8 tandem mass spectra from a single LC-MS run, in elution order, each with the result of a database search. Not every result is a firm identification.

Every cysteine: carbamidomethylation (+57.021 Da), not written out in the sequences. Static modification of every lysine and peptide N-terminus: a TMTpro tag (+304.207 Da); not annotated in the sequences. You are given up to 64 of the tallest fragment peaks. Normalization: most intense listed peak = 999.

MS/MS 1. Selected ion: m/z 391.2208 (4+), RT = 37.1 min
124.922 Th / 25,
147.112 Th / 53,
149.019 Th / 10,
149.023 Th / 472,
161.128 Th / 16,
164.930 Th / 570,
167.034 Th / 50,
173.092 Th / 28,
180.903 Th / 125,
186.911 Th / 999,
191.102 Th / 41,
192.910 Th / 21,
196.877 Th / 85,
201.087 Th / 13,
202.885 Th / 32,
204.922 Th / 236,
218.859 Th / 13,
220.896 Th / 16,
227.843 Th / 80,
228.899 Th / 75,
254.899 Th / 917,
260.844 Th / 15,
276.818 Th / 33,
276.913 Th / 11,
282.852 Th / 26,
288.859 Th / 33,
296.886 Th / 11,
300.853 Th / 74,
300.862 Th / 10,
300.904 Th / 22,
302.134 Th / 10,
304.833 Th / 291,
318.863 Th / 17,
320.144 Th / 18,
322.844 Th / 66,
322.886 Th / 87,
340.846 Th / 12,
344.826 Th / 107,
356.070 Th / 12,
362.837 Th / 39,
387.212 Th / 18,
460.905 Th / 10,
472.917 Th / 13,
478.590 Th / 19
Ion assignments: -
Ranking: unidentified

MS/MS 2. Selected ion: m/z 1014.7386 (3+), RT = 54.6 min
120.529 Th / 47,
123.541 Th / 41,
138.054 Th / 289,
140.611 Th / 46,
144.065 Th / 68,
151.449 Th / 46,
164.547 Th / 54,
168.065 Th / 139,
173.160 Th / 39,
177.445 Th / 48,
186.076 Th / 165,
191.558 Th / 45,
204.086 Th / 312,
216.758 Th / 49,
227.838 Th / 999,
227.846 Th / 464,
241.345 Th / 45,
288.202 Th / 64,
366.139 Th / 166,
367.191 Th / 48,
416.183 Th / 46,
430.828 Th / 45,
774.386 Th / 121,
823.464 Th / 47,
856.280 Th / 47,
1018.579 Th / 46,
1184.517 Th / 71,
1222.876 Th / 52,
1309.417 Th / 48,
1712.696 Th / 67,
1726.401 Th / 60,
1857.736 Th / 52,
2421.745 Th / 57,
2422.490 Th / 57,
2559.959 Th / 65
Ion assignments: -
Ranking: not identified

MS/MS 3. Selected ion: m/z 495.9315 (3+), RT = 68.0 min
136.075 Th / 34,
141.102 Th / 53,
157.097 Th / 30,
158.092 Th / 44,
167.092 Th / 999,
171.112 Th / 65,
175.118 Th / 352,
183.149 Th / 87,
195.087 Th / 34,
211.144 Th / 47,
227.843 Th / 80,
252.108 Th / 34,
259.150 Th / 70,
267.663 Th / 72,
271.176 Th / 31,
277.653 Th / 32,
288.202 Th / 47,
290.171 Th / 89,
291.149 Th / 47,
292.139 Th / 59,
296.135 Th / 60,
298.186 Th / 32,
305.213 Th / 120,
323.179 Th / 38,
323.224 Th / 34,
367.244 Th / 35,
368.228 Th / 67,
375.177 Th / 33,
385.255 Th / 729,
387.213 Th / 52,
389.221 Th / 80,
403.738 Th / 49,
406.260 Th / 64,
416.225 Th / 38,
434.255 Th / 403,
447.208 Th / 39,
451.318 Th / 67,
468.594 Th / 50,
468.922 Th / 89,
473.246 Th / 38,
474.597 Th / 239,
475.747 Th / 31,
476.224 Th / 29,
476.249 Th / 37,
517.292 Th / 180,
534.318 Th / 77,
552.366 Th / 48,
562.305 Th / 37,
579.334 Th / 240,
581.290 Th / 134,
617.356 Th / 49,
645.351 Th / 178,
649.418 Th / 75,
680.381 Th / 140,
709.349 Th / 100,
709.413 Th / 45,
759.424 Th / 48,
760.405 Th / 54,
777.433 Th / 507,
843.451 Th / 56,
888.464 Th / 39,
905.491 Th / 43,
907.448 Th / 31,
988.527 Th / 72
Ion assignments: 175.12 is y1 +R, 288.20 is y2 +L, 777.43 is y6, 389.22 is y6++, 905.49 is y8 +AG, 581.29 is b2 +M[Oxidation]E, 709.35 is b4 +AG, 158.09 is y1-NH3, 271.18 is y2-NH3, 759.42 is y6-H2O, 760.41 is y6-NH3, 888.46 is y8-NH3, 517.29 is b2-CH4SO, 645.35 is b4-CH4SO, 474.60 is p-CH4SO+++, 305.21 is whole tag
Ranking:
  M[Oxidation]EAGGERFLR (tentative)

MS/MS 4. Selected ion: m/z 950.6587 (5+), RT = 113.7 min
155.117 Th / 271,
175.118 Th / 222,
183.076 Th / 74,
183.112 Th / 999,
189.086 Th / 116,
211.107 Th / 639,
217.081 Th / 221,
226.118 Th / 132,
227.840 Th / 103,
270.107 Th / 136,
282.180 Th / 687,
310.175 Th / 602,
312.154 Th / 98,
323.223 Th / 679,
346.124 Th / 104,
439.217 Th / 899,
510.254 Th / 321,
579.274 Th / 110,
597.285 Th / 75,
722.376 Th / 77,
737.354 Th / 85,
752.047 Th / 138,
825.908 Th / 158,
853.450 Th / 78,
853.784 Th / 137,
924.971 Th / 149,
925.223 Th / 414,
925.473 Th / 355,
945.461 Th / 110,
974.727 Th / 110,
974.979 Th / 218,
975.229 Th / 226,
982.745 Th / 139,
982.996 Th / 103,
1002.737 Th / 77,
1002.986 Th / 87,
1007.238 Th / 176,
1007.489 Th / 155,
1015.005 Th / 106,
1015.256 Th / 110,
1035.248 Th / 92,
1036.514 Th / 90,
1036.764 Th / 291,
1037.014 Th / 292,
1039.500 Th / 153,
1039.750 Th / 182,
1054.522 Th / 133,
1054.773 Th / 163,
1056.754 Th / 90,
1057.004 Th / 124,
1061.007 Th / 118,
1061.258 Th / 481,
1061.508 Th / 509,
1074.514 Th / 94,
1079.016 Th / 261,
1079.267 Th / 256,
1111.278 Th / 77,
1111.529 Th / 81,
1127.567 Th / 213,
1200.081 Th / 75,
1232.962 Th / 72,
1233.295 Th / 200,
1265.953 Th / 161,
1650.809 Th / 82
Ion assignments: -
Ranking: none found

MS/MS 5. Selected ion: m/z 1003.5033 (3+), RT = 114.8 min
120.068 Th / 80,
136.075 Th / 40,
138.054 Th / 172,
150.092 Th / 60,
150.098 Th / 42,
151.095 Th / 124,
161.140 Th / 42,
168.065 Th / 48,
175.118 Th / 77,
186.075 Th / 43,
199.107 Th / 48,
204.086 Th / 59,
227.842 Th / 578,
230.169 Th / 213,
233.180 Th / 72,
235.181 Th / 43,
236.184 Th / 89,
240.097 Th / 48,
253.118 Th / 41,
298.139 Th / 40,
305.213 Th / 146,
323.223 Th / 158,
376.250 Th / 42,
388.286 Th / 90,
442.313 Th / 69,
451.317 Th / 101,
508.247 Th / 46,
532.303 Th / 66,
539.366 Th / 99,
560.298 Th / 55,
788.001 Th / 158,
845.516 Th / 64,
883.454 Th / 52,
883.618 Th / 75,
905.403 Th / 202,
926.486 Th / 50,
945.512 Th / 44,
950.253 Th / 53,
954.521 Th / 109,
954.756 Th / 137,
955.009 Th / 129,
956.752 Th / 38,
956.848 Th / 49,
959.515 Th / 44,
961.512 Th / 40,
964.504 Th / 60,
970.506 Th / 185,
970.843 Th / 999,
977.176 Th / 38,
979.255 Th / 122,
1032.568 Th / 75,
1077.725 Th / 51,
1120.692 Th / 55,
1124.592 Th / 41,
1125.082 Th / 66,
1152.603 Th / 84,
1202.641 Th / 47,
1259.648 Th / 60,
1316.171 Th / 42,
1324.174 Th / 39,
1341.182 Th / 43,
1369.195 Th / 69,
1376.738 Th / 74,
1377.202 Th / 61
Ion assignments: -
Ranking: no reliable match

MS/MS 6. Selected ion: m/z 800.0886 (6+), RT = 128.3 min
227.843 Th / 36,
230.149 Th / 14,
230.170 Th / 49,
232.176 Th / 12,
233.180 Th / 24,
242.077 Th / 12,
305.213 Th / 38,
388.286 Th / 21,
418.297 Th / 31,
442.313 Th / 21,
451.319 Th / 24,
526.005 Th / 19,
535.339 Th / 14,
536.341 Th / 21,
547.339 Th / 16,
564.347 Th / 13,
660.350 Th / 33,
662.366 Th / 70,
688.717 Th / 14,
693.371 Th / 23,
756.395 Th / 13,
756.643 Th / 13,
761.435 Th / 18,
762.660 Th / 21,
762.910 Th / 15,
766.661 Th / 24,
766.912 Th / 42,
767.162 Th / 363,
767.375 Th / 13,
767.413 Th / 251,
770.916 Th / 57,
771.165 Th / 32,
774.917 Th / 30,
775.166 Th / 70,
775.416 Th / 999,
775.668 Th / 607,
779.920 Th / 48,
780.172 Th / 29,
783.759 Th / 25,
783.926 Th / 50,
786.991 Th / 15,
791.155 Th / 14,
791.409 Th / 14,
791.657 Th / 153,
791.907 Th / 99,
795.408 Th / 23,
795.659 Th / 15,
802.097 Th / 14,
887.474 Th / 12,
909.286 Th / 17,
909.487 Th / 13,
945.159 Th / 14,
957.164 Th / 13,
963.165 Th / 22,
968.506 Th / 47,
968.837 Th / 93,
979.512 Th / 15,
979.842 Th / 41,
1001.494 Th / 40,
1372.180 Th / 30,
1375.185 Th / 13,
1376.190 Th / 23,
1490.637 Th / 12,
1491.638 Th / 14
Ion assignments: -
Ranking: none found

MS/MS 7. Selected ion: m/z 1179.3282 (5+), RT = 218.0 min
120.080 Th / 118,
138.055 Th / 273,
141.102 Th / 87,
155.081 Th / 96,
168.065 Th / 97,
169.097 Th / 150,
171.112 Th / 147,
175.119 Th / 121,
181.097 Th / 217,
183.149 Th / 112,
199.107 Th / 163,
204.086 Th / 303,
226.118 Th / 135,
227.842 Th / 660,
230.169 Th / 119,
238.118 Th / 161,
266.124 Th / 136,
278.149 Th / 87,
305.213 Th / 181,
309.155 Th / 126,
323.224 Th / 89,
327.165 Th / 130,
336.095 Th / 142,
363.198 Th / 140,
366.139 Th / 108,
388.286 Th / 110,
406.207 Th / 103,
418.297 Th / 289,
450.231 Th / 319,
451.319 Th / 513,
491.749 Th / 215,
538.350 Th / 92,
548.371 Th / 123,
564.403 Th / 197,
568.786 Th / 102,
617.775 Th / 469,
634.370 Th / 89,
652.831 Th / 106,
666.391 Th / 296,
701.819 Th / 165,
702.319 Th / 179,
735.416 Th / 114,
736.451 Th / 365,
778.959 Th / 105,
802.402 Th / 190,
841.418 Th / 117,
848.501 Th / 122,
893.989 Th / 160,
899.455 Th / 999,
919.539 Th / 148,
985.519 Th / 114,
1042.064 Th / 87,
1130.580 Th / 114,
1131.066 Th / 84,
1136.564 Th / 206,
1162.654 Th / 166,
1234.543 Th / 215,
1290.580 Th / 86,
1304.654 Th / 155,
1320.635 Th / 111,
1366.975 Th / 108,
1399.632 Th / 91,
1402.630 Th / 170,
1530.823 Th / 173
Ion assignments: -
Ranking: unknown

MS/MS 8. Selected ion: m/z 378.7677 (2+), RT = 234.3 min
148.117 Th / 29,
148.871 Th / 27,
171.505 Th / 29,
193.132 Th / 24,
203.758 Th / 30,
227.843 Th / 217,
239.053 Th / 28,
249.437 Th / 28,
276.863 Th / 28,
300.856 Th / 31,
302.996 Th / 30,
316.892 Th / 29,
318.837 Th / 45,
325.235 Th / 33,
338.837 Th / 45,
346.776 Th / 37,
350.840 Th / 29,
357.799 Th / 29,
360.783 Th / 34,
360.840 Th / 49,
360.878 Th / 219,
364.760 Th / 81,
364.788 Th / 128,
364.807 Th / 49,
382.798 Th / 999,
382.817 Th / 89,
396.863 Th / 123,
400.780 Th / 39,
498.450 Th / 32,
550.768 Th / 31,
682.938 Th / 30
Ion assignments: -
Ranking: unassigned

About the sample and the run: The sample material stems from Homo sapiens. The sample: method: TMTpro 18-plex, Orbitrap HCD MS2. Proteins were subjected to digestion with trypsin. Note that fragmentation was by HCD.